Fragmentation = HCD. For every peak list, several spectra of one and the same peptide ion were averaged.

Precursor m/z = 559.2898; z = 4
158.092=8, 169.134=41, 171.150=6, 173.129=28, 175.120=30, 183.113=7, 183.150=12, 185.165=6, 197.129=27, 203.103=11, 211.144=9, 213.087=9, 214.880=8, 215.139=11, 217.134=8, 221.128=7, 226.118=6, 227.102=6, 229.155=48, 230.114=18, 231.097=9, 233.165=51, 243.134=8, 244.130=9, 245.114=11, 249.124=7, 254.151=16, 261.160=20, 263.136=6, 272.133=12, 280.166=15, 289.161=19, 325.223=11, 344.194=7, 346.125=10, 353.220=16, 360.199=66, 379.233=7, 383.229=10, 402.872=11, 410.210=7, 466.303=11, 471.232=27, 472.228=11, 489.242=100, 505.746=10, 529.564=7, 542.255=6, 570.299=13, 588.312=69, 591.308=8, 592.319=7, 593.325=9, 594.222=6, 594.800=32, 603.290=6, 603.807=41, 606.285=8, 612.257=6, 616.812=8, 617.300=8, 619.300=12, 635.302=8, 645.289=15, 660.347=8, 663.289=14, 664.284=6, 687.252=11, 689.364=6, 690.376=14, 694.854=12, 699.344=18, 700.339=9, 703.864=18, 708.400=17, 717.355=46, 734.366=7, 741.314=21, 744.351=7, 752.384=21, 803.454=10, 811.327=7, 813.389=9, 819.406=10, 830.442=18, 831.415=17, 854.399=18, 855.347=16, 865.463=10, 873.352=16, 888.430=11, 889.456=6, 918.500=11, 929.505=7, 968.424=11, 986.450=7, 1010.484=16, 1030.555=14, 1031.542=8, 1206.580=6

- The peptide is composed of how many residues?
  20 residues long.

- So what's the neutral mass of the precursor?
  It comes to 2233.130 Da, via (m/z − 1.00728) × 4.

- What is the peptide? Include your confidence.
  IFTED[Methylthio]GVSIPVTVIEVEANR [confident, 99%]

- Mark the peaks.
  y_4 489.242, y_5 588.312, y_3 360.199, a_2 233.165, y_6 717.355, y_1 175.120, y_4-H2O 471.232, b_2 261.160, y_2 289.161, y_7 830.442, y_6-H2O 699.344, y_9 1030.555, y_5-H2O 570.299, y_2-NH3 272.133, y_4-H2O isotope 472.228, internal-GVS 244.130, y_6-H2O isotope 700.339, y_9 isotope 1031.542, y_1-NH3 158.092, b_3-H2O 344.194, y_8 929.505, internal-GVS-H2O 226.118

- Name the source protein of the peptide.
  Large ribosomal subunit protein uL3 (rplC, P60438), residues 14 to 33.

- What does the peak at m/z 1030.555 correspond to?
  Assignment for m/z 1030.555: y_9, i.e. the last 9 residues (TVIEVEANR), charge 1+.

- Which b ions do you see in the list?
  b2.